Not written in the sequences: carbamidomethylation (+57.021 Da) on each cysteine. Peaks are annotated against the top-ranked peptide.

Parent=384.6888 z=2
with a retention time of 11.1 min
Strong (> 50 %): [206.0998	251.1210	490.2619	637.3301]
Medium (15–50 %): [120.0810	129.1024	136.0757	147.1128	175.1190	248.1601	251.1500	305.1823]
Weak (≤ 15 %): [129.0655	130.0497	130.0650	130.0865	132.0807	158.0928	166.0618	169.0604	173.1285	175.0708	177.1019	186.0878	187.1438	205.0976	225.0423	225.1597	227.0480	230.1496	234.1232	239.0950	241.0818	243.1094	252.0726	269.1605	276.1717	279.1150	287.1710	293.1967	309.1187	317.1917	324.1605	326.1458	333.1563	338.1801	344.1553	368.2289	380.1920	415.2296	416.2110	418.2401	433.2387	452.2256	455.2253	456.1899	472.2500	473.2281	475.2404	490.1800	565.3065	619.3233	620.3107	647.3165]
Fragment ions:
147.11 → y1 +K
248.16 → y2 +T
305.18 → y3 +G
433.24 → y4 +Q
490.26 → y5 +G
637.33 → y6 +F
279.12 → b2 +MF
129.10 → y1-H2O
130.09 → y1-NH3
230.15 → y2-H2O
287.17 → y3-H2O
415.23 → y4-H2O
416.21 → y4-NH3
472.25 → y5-H2O
619.32 → y6-H2O
251.12 → a2
158.09 → int. GQ-CO
177.10 → int. FG-CO
186.09 → int. GQ
205.10 → int. FG
243.11 → int. GQG
333.16 → int. FGQ
344.16 → int. GQGT
120.08 → F immonium
Hits:
1. MFGQGTK | 0.99
Modifications: none; Elemental formula: C33H53N9O10S; Calculated monoisotopic mass: 767.3636 Da; Intensity explained: 59%; Cleavages seen: 6 of 6

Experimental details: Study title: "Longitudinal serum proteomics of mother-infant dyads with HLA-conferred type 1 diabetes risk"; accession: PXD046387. Source organism: Homo sapiens. Experimental condition: material: serum; clinical group: HLA-conferred type 1 diabetes risk; time: time of delivery. Enzymatic digestion was performed using trypsin. The measurements used Q Exactive HF as the mass spectrometer and HCD for fragmentation.